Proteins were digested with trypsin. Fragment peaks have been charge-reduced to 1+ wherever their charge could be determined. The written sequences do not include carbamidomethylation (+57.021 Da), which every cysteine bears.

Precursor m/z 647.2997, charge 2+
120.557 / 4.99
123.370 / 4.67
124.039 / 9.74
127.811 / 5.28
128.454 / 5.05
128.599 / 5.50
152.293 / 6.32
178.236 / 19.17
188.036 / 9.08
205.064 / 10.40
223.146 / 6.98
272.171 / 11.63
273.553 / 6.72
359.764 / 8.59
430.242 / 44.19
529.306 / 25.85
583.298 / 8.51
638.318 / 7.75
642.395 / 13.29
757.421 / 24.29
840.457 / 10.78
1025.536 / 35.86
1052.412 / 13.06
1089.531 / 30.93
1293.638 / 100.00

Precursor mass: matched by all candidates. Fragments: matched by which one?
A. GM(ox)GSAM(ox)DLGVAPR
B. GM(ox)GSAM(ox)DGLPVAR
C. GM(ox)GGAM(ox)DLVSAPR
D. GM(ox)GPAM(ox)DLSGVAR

The answer is GM(ox)GGAM(ox)DLVSAPR, option C.

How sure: firm
What each peak is:
272.171,y2
430.242,y4
529.306,y5
642.395,y6
757.421,y7
1089.531,y11
205.064,b2
840.457,y8-CH4SO
1025.536,y11-CH4SO